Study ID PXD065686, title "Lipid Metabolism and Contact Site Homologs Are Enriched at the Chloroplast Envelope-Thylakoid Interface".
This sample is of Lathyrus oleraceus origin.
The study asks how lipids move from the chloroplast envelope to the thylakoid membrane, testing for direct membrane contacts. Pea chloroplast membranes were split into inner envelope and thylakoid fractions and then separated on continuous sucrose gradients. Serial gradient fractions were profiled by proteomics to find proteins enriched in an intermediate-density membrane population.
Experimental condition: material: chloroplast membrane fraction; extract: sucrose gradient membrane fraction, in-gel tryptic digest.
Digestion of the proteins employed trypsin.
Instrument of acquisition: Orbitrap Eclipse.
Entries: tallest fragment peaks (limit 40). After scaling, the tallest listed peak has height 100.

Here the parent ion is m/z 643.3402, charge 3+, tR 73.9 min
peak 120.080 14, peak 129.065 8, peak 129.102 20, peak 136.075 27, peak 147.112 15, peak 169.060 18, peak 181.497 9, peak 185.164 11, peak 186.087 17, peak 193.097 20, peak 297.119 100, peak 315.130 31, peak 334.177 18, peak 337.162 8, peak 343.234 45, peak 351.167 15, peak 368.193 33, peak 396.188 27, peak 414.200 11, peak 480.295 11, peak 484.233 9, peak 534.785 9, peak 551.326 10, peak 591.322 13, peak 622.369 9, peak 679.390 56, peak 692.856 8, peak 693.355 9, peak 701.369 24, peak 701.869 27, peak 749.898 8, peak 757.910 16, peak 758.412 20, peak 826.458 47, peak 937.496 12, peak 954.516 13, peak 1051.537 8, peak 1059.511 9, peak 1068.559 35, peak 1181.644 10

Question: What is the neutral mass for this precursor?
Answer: 1926.999 Da = 3 × (m/z − 1.00728).

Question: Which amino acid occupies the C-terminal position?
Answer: Lysine (K).

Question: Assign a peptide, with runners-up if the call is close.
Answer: EGQVIGYLNQFGAAHPVK (confidence 99%)

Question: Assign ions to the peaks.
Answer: 147.112 -> y1, 343.234 -> y3, 480.295 -> y4, 551.326 -> y5, 622.369 -> y6, 679.390 -> y7, 826.458 -> y8, 954.516 -> y9, 1068.559 -> y10, 534.785 -> y10^2, 1181.644 -> y11, 591.322 -> y11^2, 701.369 -> y13^2, 757.910 -> y14^2, 315.130 -> b3, 414.200 -> b4, 129.102 -> y1-H2O, 937.496 -> y9-NH3, 1051.537 -> y10-NH3, 692.856 -> y13-NH3^2, 169.060 -> b2-H2O, 297.119 -> b3-H2O, 396.188 -> b4-H2O, 129.065 -> internal-GA, 186.087 -> internal-GQ, 334.177 -> internal-IGY, 337.162 -> internal-GAAH, 120.080 -> Imm-F, 136.075 -> Imm-Y, 693.355 -> y13-NH3^2 13C, 701.869 -> y13^2 13C, 758.412 -> y14^2 13C

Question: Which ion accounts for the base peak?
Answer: m/z 297.119 is b3-H2O: the first 3 residues (EGQ), charge 1+ after loss of water.

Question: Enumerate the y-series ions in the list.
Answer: y1, y3, y4, y5, y6, y7, y8, y9, y10, y11, y13 and y14.